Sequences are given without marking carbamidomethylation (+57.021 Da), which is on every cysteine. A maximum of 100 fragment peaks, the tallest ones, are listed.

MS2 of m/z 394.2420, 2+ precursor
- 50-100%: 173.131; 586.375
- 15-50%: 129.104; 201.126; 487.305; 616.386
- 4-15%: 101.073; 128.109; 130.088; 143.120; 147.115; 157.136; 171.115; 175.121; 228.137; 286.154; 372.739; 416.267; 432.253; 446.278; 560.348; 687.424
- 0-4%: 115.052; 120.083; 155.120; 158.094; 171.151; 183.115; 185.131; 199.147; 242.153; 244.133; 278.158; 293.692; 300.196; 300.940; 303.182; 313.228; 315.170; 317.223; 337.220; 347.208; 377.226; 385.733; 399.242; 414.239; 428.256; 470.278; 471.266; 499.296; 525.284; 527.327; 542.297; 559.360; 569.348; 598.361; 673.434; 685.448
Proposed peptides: {"NLKGEVK": 0.80, "NKIDLGK": 0.05, "another sequence or form": 0.15}
Different peptides fit this precursor.
Measured neutral mass: 786.469 Da
Ion assignments (top candidate): [(129.104, "y1-H2O"), (147.115, "y1"), (560.348, "y5"), (130.088, "y1-NH3"), (228.137, "b2"), (432.253, "y4"), (673.434, "y6"), (414.239, "y4-H2O"), (337.220, "y6++"), (542.297, "b5"), (385.733, "parent-NH3++")]
Probably co-isolated: TVVALQR (2+), giving y1 175.121, b2 201.126, b3 300.196, y2 303.182, y3 416.267, y4 487.305, y5 586.375, y6 685.448

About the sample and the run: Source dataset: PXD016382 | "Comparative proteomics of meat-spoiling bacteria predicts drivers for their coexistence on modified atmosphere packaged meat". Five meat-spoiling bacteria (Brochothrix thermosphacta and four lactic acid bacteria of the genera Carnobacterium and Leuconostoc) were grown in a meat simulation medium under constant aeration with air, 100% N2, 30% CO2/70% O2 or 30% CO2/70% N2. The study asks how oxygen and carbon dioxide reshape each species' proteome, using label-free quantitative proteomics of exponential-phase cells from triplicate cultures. Experimental condition: material: bacterial cells; medium: meat simulation medium; time: exponential growth phase. Cleaved with trypsin. Acquisition: HCD on Q Exactive HF-X.